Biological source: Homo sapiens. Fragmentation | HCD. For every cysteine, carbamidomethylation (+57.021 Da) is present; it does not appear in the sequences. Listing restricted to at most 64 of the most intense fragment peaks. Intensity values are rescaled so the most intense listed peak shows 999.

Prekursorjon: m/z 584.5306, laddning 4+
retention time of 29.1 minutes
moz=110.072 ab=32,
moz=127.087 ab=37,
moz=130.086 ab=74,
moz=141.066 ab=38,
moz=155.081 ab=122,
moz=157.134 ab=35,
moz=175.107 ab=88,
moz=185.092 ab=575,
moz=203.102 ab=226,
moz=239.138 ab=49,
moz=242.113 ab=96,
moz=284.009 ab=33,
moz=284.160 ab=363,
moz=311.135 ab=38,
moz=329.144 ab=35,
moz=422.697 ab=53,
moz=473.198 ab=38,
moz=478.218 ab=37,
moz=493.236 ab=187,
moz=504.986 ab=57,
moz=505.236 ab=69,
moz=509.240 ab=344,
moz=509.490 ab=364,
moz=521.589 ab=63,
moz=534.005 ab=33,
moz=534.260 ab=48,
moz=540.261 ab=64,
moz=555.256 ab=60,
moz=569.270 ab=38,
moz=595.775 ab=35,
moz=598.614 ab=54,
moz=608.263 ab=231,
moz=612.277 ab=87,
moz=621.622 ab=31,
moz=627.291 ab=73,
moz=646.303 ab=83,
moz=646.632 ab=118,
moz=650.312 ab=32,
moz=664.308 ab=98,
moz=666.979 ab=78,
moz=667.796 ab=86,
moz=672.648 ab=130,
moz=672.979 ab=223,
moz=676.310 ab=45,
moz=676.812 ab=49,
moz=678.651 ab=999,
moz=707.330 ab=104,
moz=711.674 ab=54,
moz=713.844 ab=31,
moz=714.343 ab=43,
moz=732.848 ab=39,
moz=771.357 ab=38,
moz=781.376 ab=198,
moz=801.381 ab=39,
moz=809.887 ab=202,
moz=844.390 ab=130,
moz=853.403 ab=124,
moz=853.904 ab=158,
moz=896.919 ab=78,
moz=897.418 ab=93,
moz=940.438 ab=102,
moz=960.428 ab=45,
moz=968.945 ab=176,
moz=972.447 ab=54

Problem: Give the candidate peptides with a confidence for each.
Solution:
1. TTVPGSSSGPLQNHQHVDSSSGR (confidence 0.99)

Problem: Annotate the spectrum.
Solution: {"y5": 493.236, "y6": 608.263, "y7": 707.330, "y8": 844.390, "y8 2+": 422.697, "y9": 972.447, "y10 2+": 555.256, "y11 2+": 612.277, "y12 2+": 676.310, "y13 2+": 732.848, "y14 2+": 781.376, "y15 2+": 809.887, "y15 3+": 540.261, "y16 2+": 853.403, "y16 3+": 569.270, "y17 2+": 896.919, "y18 2+": 940.438, "y18 3+": 627.291, "y19 2+": 968.945, "y19 3+": 646.303, "y20 3+": 678.651, "y20 4+": 509.240, "y21 3+": 711.674, "y21 4+": 534.005, "b2": 203.102, "b20 3+": 672.979, "y9-NH3 2+": 478.218, "y12-NH3 2+": 667.796, "y19-NH3 2+": 960.428, "b2-H2O": 185.092, "b3-H2O": 284.160, "a2": 175.107, "internal PG-CO": 127.087, "internal PG": 155.081, "internal PGS": 242.113, "internal PGSS": 329.144, "internal PGSSSG": 473.198, "imm H": 110.072, "y20 4+ isotope": 509.490, "y21 4+ isotope": 534.260, "y19 3+ isotope": 646.632, "y12 2+ isotope": 676.812, "y16 2+ isotope": 853.904, "y17 2+ isotope": 897.418}